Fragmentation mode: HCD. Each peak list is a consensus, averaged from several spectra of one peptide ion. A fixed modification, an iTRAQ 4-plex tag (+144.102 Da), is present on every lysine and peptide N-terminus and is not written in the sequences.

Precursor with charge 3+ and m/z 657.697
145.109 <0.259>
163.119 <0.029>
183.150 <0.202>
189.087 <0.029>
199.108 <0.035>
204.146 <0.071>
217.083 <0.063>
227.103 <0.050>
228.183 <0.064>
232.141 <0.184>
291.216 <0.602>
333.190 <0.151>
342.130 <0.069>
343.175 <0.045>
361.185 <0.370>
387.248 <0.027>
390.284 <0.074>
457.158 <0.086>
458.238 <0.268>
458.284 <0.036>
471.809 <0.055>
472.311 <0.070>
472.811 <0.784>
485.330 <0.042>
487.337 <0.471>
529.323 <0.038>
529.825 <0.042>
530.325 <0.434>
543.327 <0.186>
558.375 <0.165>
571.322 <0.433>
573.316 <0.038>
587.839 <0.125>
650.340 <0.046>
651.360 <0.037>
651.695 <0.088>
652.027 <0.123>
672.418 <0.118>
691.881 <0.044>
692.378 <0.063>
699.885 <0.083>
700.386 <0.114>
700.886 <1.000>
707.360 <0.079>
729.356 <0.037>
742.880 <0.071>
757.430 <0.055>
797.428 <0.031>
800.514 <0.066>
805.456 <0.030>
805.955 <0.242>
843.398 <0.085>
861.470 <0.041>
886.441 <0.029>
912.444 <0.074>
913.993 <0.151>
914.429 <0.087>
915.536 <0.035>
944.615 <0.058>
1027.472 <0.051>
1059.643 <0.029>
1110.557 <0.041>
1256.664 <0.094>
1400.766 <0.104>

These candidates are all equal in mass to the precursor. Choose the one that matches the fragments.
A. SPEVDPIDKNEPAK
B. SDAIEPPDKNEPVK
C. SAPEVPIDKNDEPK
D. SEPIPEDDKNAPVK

Option D. The number of matched b and y ions is 5 for A, 5 for B, 2 for C and 23 for D.

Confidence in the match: 99%
Assigned peaks:
- 145.109: whole tag
- 199.108: int(EP-CO)
- 204.146: a1+
- 227.103: int(EP)
- 232.141: b1+
- 291.216: y1+
- 333.190: a2+
- 342.130: int(PED)
- 343.175: b2-H2O+
- 361.185: b2+
- 387.248: int(KN)
- 390.284: y2+
- 457.158: int(PEDD)
- 458.238: b3+
- 458.284: int(KNA)
- 472.811: y6++
- 487.337: y3+
- 530.325: y7++
- 543.327: a4+
- 558.375: y4+
- 571.322: b4+
- 573.316: int(DKNA)
- 587.839: y8++
- 650.340: b9++
- 651.695: prec-H2O+++
- 652.027: prec-NH3+++
- 672.418: y5+
- 691.881: y10-H2O++
- 692.378: y10-NH3++
- 700.886: y10++
- 707.360: b10++
- 729.356: int(PEDDK)
- 742.880: b11++
- 757.430: y11++
- 805.955: y12++
- 843.398: int(PEDDKN)
- 861.470: y13-H2O++
- 912.444: b7+
- 944.615: y6+
- 1027.472: b8+
- 1059.643: y7+
- 1400.766: y10+